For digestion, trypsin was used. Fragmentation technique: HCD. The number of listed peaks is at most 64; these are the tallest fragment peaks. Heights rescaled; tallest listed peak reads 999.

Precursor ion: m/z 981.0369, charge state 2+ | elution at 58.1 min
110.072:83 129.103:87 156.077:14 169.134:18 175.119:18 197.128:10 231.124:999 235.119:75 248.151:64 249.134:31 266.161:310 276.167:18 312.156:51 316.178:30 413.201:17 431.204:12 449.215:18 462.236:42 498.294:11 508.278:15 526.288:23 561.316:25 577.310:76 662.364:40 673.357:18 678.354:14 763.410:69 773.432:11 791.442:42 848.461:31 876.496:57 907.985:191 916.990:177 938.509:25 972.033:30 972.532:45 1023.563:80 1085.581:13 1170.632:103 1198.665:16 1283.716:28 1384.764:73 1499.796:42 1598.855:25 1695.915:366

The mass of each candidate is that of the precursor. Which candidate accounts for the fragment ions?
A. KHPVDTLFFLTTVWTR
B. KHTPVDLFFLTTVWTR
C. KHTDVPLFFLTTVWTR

Pick A, KHPVDTLFFLTTVWTR.

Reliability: high
Fragment ions: 110.072 imm H | 169.134 internal PV-CO | 175.119 y1 | 197.128 internal PV | 235.119 internal HP | 248.151 b2-H2O | 249.134 b2-NH3 | 266.161 b2 | 276.167 y2 | 312.156 internal PVD | 413.201 internal PVDT | 449.215 internal HPVD | 526.288 internal PVDTL | 561.316 y4 | 577.310 b5 | 662.364 y5 | 673.357 internal PVDTLF | 678.354 b6 | 763.410 y6 | 773.432 b7-H2O | 791.442 b7 | 848.461 y14(2+) | 876.496 y7 | 907.985 y15-H2O(2+) | 916.990 y15(2+) | 938.509 b8 | 972.033 parent-H2O(2+) | 972.532 parent-NH3(2+) | 1023.563 y8 | 1085.581 b9 | 1170.632 y9 | 1198.665 b10 | 1283.716 y10 | 1384.764 y11 | 1598.855 y13 | 1695.915 y14